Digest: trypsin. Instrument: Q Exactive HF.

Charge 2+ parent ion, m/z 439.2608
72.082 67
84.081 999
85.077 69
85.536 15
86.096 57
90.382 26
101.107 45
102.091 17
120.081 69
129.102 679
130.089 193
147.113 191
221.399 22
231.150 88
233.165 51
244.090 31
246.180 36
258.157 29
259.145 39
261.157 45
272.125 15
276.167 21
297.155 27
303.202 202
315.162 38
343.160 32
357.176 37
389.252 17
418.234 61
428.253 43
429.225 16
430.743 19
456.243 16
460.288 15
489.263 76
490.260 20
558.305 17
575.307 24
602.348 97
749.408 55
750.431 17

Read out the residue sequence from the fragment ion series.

Precursor: m/z 439.2608; charge: 2+; neutral mass: 876.507 Da.

y ladder (C-terminus first), start = water + proton (19.018):
y1 147.113: +128.095 = K
y2 246.180: +99.067 = V
y3 303.202: +57.022 = G
y4 418.234: +115.032 = D
y5 489.263: +71.029 = A
y6 602.348: +113.085 = L/I
y7 749.408: +147.060 = F
Last y ion to MH+: 128.11 = K

b series, N-terminal residue first, counted from a proton (1.007):
b2 276.167: +275.160 = a mass that would fit F + K
b3 389.252: +113.085 = L/I
b4 460.288: +71.036 = A
b5 575.307: +115.019 = D
Gap between the last b ion and the whole peptide (MH+, less water): 284.20 = a mass that would fit K + R

The peptide matched here is KFLADGVK; its mass is calculated as 876.507 Da. The steps do not tell L from I, so the letters chosen there are not shown by the ladders.

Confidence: 99%
Peak annotations:
mz,ion
72.082,imm(V)
84.081,imm(K-NH3)
86.096,imm(L/I)
101.107,a1
120.081,imm(F)
129.102,y1-H2O
147.113,y1
244.090,int ADG
246.180,y2
258.157,b2-H2O
259.145,b2-NH3
272.125,int DGV
276.167,b2
303.202,y3
343.160,int ADGV
357.176,int LADG
389.252,b3
418.234,y4
430.743,prec-NH3 2+
460.288,b4
489.263,y5
575.307,b5
602.348,y6
749.408,y7